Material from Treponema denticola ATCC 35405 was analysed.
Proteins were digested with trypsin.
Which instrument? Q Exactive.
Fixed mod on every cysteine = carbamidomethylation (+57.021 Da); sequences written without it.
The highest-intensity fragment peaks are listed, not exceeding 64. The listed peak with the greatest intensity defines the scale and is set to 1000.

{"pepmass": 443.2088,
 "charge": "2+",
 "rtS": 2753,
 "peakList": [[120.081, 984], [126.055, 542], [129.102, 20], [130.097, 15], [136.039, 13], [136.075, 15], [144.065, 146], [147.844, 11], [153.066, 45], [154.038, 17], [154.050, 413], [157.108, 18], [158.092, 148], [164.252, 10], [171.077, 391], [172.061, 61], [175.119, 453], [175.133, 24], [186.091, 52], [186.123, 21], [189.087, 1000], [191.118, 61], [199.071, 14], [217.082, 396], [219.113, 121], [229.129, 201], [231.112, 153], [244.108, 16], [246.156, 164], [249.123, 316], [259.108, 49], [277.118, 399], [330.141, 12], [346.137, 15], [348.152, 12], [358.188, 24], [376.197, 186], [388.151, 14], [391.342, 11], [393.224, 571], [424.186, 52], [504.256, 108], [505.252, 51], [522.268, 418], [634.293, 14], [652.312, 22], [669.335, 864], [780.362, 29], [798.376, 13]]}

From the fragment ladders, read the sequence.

The precursor ion at m/z 443.2088 carries charge 2+, so its neutral mass is 884.403 Da.

Start at 19.018 (water plus a proton) and follow the y series from the C-terminus:
y1 175.119: +156.101 = R
y2 246.156: +71.037 = A
y3 393.224: +147.068 = F
y4 522.268: +129.044 = E
y5 669.335: +147.067 = F
y6 798.376: +129.041 = E
Spacing between the final y ion and MH+: 87.03 = S

The peptide matched here is SEFEFAR; its mass is calculated as 884.403 Da.

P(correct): 0.99
Interpreted peaks: [(120.081, "immonium F"), (157.108, "y(1)-H2O"), (158.092, "y(1)-NH3"), (175.119, "y(1)"), (189.087, "a(2)"), (191.118, "internal FA-CO"), (199.071, "b(2)-H2O"), (217.082, "b(2)"), (219.113, "internal FA"), (229.129, "y(2)-NH3"), (246.156, "y(2)"), (249.123, "internal EF-CO"), (259.108, "internal EF-H2O"), (277.118, "internal EF"), (346.137, "b(3)-H2O"), (348.152, "internal EFA"), (376.197, "y(3)-NH3"), (393.224, "y(3)"), (424.186, "internal FEF"), (504.256, "y(4)-H2O"), (522.268, "y(4)"), (652.312, "y(5)-NH3"), (669.335, "y(5)"), (780.362, "y(6)-H2O"), (798.376, "y(6)")]